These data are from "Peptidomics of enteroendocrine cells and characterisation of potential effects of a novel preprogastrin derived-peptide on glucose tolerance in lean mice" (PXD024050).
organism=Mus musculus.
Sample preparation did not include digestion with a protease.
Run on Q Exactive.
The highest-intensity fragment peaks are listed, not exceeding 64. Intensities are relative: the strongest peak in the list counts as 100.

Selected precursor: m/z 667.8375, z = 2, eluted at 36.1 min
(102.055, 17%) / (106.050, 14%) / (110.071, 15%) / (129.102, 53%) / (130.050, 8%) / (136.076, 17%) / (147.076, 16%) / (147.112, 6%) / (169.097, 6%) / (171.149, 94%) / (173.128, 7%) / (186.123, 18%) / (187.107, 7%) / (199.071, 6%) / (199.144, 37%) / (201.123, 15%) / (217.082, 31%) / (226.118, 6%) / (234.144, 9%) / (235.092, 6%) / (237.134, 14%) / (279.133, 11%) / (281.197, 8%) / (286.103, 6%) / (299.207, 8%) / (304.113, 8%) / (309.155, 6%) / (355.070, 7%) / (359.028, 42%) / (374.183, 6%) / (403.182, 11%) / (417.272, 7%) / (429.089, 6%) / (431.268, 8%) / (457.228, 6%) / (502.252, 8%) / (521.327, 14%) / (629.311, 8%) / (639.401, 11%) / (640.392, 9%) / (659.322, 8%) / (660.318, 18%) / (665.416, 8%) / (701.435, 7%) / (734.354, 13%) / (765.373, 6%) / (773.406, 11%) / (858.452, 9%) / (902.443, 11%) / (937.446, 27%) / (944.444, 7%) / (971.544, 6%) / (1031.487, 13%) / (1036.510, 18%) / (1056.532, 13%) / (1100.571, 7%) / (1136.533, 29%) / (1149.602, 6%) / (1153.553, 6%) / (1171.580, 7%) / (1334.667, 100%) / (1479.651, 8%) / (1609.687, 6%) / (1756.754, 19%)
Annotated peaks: 102.06 [immonium E] | 106.05 [y1] | 171.15 [a2] | 199.14 [b2] | 217.08 [y2-H2O] | 235.09 [y2] | 286.10 [int(SSE-H2O)] | 304.11 [int(SSE)] | 403.18 [int(VSSE)] | 502.25 [b5] | 659.32 [p-NH3++] | 734.35 [y6] | 858.45 [b8] | 944.44 [y8-H2O] | 971.54 [b9] | 1031.49 [y9-H2O] | 1100.57 [b10] | 1136.53 [y10] | 1334.67 [p]
Possible peptides:
1) VVSSEVKEIEES - 99%
PTMs: none
Elemental formula: C56H95N13O24
Monoisotopic mass: 1333.6613 Da
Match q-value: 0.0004
Observed mass: 1333.660 Da
Residues the ladder does not order: S3-E5, K7-E8